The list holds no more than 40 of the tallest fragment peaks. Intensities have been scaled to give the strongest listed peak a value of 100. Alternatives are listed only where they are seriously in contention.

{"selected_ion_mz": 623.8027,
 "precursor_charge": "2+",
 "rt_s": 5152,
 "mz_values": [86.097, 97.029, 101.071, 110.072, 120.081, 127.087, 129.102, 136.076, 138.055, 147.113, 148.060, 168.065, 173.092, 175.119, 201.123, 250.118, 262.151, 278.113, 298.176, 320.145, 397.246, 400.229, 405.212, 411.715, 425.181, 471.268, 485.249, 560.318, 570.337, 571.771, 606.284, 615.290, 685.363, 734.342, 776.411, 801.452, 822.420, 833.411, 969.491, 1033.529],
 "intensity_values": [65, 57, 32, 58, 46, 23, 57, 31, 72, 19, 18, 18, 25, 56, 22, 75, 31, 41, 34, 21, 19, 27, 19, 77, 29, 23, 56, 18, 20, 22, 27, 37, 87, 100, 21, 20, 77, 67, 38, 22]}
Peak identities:
y1 +R 175.12
y3 +PQ 400.23
y4 +A 471.27
y5 +V 570.34
y6 +S[Formyl] 685.36
y7 +H 822.42
y7(2+) 411.72
y8 +F 969.49
y8(2+) 485.25
b2 +NY 278.11
b3 +F 425.18
a2 250.12
prec-NH3(2+) 615.29
Imm-Q 101.07
Imm-H 110.07
Imm-F 120.08
Imm-Y 136.08
Likeliest peptide: NYFHS[Formyl]VAPQR
Match confidence: 0.90
Chemical formula: C56H79N17O16; Precursor mass error: +1.4 ppm

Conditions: Sample details: organism: Synechococcus; treatment: cyanophage infection. Enzyme used for proteolysis: trypsin. MS2 spectra: HCD, acquired on Q Exactive.